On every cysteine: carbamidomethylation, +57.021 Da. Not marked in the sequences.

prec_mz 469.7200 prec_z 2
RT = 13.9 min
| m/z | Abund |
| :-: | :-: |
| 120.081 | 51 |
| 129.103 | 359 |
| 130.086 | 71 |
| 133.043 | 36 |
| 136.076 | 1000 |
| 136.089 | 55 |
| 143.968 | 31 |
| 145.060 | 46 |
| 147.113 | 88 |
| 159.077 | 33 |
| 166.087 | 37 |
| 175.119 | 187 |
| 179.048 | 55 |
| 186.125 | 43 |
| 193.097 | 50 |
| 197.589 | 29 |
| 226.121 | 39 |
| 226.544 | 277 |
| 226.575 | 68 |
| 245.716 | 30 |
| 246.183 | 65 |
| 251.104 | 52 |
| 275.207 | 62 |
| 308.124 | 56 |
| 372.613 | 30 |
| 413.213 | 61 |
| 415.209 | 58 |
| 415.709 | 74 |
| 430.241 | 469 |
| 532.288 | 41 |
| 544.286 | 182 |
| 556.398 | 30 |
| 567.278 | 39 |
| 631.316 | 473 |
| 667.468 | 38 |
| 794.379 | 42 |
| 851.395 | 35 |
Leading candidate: SGYSNPSAR
Confidence: high, 99%
Calculated mass: 937.4254 Da
Share of listed intensity explained: 60%
Cleavages seen: 6 of 8
Neutral mass: 937.425 Da
Specificity: one end was not made by the enzyme
Stretches of unproven order: P6-A8
Identified fragments: immonium Y 136.076, y6 631.316, y4 430.241, y1 175.119, y5 544.286, y4-NH3 413.213, b3 308.124, internal-YS 251.104, b2 145.060, y7 794.379, y8 851.395, internal-SA 159.077

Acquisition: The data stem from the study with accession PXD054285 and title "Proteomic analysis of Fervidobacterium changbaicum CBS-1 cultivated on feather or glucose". The sample was taken from Fervidobacterium changbaicum. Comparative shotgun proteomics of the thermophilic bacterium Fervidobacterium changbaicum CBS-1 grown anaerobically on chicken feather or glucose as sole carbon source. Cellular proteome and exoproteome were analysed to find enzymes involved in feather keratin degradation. Experimental condition: strain: CBS-1; genome: CP026721. Peptides were generated by digestion with trypsin. Instrument | Orbitrap Exploris 480.